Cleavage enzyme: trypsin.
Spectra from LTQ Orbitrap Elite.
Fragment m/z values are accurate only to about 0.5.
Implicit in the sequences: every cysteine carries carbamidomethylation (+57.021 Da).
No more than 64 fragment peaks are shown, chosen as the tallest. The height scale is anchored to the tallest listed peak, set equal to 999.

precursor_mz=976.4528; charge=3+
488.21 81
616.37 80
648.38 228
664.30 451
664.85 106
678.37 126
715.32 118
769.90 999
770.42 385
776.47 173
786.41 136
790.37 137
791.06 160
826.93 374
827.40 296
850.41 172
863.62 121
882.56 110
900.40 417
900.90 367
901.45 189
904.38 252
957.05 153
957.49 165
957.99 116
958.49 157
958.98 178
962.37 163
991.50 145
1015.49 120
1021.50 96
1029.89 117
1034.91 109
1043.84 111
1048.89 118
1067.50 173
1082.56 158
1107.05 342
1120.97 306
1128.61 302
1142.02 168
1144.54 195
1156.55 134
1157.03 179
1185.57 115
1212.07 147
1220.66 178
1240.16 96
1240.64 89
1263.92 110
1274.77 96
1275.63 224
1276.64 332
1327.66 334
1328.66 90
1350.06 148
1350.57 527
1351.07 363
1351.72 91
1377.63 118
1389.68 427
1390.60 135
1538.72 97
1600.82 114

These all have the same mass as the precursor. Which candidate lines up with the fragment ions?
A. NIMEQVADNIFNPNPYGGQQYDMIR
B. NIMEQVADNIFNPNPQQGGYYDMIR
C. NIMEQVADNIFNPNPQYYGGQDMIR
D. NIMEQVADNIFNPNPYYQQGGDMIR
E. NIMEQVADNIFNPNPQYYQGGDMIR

Result: D, NIMEQVADNIFNPNPYYQQGGDMIR.

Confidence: high
Ions assigned: y13++ (769.90); y23++ (1350.57); y11++ (664.30); b12 (1389.68); y15++ (900.40); y14++ (826.93); y19++ (1107.05); y11 (1327.66); b10 (1128.61); y8 (904.38); y6 (648.38); b11 (1275.63); y21++ (1220.66); y9 (1067.50); y7 (776.47); y16++ (957.05); b7 (786.41); b12 isotope (1390.60); y20++ (1156.55); b9 (1015.49); b6 (715.32); b14 (1600.82); y13 (1538.72); y11 isotope (1328.66); b4 (488.21); b5 (616.37)